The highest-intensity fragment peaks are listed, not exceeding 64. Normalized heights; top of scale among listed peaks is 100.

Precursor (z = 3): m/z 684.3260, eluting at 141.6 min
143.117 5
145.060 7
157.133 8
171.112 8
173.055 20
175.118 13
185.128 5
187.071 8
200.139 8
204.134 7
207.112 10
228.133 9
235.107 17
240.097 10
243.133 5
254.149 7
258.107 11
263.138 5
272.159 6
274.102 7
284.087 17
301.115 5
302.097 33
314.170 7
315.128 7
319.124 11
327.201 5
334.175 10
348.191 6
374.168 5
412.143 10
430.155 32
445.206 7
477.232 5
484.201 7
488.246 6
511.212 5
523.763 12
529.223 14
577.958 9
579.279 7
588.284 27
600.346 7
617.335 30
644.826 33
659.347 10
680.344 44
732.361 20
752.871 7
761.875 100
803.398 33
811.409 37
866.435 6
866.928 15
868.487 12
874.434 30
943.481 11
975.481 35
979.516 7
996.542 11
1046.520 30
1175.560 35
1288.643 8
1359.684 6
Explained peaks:
175.118	y1
617.335	y5
732.361	y6
803.398	y7
874.434	y8
975.481	y9
488.246	y9^2
1046.520	y10
523.763	y10^2
1175.560	y11
588.284	y11^2
1288.643	y12
644.826	y12^2
1359.684	y13
680.344	y13^2
761.875	y14^2
811.409	y15^2
173.055	b2
302.097	b3
430.155	b4
529.223	b5
579.279	y11-18^2
752.871	y14-18^2
866.435	y16-18^2
866.928	y16-17^2
284.087	b3-18
412.143	b4-18
511.212	b5-18
145.060	a2
274.102	a3
157.133	int AI-28
185.128	int AI
187.071	int GE
200.139	int QV-28
207.112	int YA-28
228.133	int QV
235.107	int YA
240.097	int EQ-18
243.133	int IE
258.107	int EQ
263.138	int VY
314.170	int AIE
315.128	int GEQ
334.175	int VYA
348.191	int YAI
477.232	int YAIE
Matches:
1) DGEQVYAIEATAADGEQKR - very strong
Modified residues: none
Chemical formula: C85H135N25O34
Calculated mass: 2049.9603 Da
Mass error: -2.0 ppm
Explained intensity: 85%
Bonds covered: 14 of 18

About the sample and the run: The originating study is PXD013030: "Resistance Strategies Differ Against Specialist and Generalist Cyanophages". Sample details: organism: Synechococcus; treatment: cyanophage infection. Cleavage enzyme: trypsin. Instrument = Q Exactive; fragmentation = HCD.